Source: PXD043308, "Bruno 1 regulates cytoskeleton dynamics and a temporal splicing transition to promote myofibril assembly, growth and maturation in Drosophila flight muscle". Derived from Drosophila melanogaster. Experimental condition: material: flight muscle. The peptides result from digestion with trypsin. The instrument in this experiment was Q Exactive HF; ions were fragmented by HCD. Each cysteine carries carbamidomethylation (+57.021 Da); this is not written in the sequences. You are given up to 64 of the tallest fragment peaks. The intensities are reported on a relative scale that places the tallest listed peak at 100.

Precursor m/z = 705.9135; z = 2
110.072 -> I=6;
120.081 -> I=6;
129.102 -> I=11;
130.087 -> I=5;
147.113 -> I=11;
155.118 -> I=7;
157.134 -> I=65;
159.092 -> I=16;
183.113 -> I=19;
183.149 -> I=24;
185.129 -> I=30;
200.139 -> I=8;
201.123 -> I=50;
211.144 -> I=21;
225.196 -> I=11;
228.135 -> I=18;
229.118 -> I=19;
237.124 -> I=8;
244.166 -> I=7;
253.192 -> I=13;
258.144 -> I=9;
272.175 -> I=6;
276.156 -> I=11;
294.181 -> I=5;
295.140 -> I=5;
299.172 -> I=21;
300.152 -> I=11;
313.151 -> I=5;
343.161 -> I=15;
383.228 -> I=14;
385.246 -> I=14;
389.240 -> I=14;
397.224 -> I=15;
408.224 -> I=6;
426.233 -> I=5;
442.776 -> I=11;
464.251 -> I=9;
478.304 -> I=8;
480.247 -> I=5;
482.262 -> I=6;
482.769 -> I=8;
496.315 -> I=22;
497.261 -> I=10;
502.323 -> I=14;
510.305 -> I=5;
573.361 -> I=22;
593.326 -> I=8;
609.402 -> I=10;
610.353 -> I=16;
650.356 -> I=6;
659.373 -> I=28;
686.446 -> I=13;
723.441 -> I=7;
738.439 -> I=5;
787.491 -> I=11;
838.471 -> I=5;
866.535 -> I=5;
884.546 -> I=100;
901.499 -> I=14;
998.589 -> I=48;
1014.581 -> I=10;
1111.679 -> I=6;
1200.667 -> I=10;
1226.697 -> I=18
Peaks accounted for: {"147.113": "y1", "276.156": "y2", "389.240": "y3", "502.323": "y4", "573.361": "y5", "686.446": "y6", "787.491": "y7", "884.546": "y8", "442.776": "y8^2+", "998.589": "y9", "1111.679": "y10", "1226.697": "y11", "185.129": "b2", "300.152": "b3", "838.471": "b8", "129.102": "y1-H2O", "130.087": "y1-NH3", "258.144": "y2-H2O", "385.246": "y7-H2O^2+", "866.535": "y8-H2O", "157.134": "a2", "200.139": "int LN-CO", "201.123": "int LN[Deamidated]-CO", "228.135": "int LN", "229.118": "int LN[Deamidated]", "295.140": "int NPT-H2O", "313.151": "int NPT", "343.161": "int N[Deamidated]LN", "383.228": "int PTLA", "426.233": "int LNPT", "496.315": "int PTLAL", "609.402": "int PTLALI"}
Ranked matches:
1) ALN[Deamidated]LNPTLALIEK | 0.95
Modifications: deamidation on N3
Calculated monoisotopic mass: 1409.8130 Da
Matched intensity: 63%
Bond coverage: 11 of 12
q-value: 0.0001